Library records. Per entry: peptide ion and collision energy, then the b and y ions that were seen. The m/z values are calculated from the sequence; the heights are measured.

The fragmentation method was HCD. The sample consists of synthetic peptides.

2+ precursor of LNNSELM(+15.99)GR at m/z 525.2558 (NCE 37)
- 175.119:22% (y1)
- 228.134:100% (b2)
- 232.140:59% (y2)
- 246.634:4% (y4^2)
- 342.177:13% (b3)
- 379.176:50% (y3)
- 492.260:98% (y4)
- 621.302:57% (y5)
- 708.334:74% (y6)
- 822.377:76% (y7)
- 936.420:28% (y8)

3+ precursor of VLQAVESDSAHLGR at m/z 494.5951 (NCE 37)
- 175.119:67% (y1)
- 213.160:33% (b2)
- 232.140:30% (y2)
- 241.645:23% (y4^2)
- 320.680:15% (y6^2)
- 341.218:23% (b3)
- 345.224:32% (y3)
- 482.283:64% (y4)
- 486.231:14% (y9^2)
- 535.765:15% (y10^2)
- 553.320:29% (y5)
- 640.353:77% (y6)
- 755.379:21% (y7)
- 842.411:76% (y8)
- 971.454:100% (y9)
- 1070.522:38% (y10)

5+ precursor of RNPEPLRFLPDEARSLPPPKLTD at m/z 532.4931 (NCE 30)
- 134.045:3% (y1)
- 235.092:2% (y2)
- 249.127:1% (b4^2)
- 271.151:19% (b2)
- 335.692:2% (y6^2)
- 348.177:1% (y3)
- 384.219:3% (y7^2)
- 476.271:2% (y4)
- 497.247:3% (b4)
- 505.780:2% (b8^2)
- 562.322:6% (b9^2)
- 564.637:3% (b14^3)
- 573.324:29% (y5)
- 593.648:21% (b15^3)
- 631.343:100% (b16^3)
- 662.367:1% (y12^2)
- 663.694:2% (b17^3)
- 668.362:5% (b11^2)
- 670.377:14% (y6)
- 721.404:10% (y19^3)
- 732.883:2% (b12^2)
- 767.430:1% (y7)
- 768.407:1% (y14^2)

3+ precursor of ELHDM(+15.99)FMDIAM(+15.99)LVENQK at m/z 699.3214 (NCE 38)
- 147.113:45% (y1)
- 195.111:3% (y3^2)
- 243.134:20% (b2)
- 275.171:17% (y2)
- 380.193:29% (b3)
- 389.214:50% (y3)
- 395.165:4% (b6^2)
- 495.220:24% (b4)
- 518.257:55% (y4)
- 617.325:71% (y5)
- 642.255:32% (b5)
- 730.409:52% (y6)
- 789.324:40% (b6)
- 877.445:16% (y7)
- 920.364:15% (b7)
- 948.482:12% (y8)
- 1035.391:100% (b8)
- 1148.475:16% (b9)
- 1219.512:7% (b10)

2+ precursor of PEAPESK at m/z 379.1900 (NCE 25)
- 147.113:35% (y1)
- 227.103:77% (b2)
- 234.145:91% (y2)
- 298.140:56% (b3)
- 395.193:3% (b4)
- 460.240:64% (y4)
- 524.235:26% (b5)
- 531.277:100% (y5)
- 611.267:3% (b6)
- 660.320:87% (y6)

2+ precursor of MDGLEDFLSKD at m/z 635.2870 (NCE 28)
- 262.140:58% (y2)
- 349.172:100% (y3)
- 462.256:29% (y4)
- 546.223:5% (b5)
- 609.324:81% (y5)
- 661.250:57% (b6)
- 724.351:15% (y6)
- 808.318:43% (b7)
- 921.402:34% (b8)
- 1008.434:16% (b9)

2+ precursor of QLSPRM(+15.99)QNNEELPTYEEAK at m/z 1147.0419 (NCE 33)
- 147.113:10% (y1)
- 218.150:19% (y2)
- 242.150:5% (b2)
- 329.182:16% (b3)
- 347.193:16% (y3)
- 476.235:23% (y4)
- 639.298:18% (y5)
- 672.304:4% (b11^2)
- 728.846:3% (b12^2)
- 740.346:3% (y6)
- 837.399:100% (y7)
- 950.483:18% (y8)
- 982.955:3% (y16^2)
- 1026.471:8% (y17^2)
- 1079.526:4% (y9)
- 1343.601:15% (b11)
- 1456.685:32% (b12)

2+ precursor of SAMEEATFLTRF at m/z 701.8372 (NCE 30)
- 159.076:29% (b2)
- 166.086:2% (y1)
- 290.117:24% (b3)
- 322.187:19% (y2)
- 419.159:25% (b4)
- 423.235:38% (y3)
- 536.319:46% (y4)
- 548.202:10% (b5)
- 619.239:6% (b6)
- 683.388:62% (y5)
- 720.287:4% (b7)
- 784.435:86% (y6)
- 855.472:100% (y7)
- 984.515:95% (y8)
- 1113.557:68% (y9)
- 1244.598:20% (y10)

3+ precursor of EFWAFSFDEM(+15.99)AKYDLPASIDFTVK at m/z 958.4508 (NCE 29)
- 147.113:18% (y1)
- 246.181:9% (y2)
- 277.118:32% (b2)
- 347.229:15% (y3)
- 463.198:21% (b3)
- 489.269:26% (y9^2)
- 494.297:35% (y4)
- 534.235:32% (b4)
- 609.324:18% (y5)
- 722.408:9% (y6)
- 768.335:6% (b6)
- 809.440:24% (y7)
- 880.477:15% (y8)
- 977.530:100% (y9)
- 979.974:12% (y17^2)
- 1053.509:15% (y18^2)
- 1090.614:15% (y10)
- 1097.025:26% (y19^2)
- 1170.559:26% (y20^2)
- 1205.641:12% (y11)
- 1206.077:12% (y21^2)
- 1299.117:9% (y22^2)
- 1368.705:21% (y12)
- 1496.800:6% (y13)

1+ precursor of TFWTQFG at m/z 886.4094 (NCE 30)
- 223.108:23% (y2)
- 249.123:100% (b2)
- 351.166:34% (y3)
- 435.203:78% (b3)
- 452.214:13% (y4)
- 536.250:60% (b4)
- 638.293:9% (y5)
- 664.309:18% (b5)
- 811.377:8% (b6)

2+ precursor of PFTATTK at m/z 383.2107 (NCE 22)
- 147.113:12% (y1)
- 245.128:26% (b2)
- 248.160:6% (y2)
- 346.176:7% (b3)
- 349.208:6% (y3)
- 417.213:3% (b4)
- 420.245:9% (y4)
- 518.261:3% (b5)
- 521.293:100% (y5)
- 668.361:90% (y6)